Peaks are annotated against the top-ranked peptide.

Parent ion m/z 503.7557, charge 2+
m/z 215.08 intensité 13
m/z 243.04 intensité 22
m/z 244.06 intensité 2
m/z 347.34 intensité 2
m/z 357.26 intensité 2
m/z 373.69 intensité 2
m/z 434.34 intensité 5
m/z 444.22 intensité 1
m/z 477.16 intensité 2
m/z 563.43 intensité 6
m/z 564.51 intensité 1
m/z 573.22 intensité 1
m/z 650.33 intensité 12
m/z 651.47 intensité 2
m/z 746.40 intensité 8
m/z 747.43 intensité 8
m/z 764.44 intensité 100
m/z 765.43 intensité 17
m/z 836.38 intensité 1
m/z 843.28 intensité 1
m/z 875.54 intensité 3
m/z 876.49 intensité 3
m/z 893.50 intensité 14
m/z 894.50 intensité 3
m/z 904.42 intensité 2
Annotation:
347.34 y3 +SLK
434.34 y4 +S
563.43 y5 +E
650.33 y6 +S
764.44 y7 +N
893.50 y8 +E
243.04 b2 +IE
357.26 b3 +N
444.22 b4 +S
746.40 y7-18
875.54 y8-18
215.08 a2
564.51 y5 M+1
651.47 y6 M+1
765.43 y7 M+1
894.50 y8 M+1
Possible peptides:
1. IENSESSLK, probability 99%
Intensity explained: 91% | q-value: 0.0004 | Precursor neutral mass: 1005.497 Da

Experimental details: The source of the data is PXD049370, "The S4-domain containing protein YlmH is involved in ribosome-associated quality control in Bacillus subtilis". The specimen is from Bacillus subtilis subsp. subtilis str. 168. Proteolysis was carried out with trypsin. The mass spectrometer used for acquisition was Q Exactive Plus. Low-resolution MS/MS; allow 0.5 m/z on fragment masses.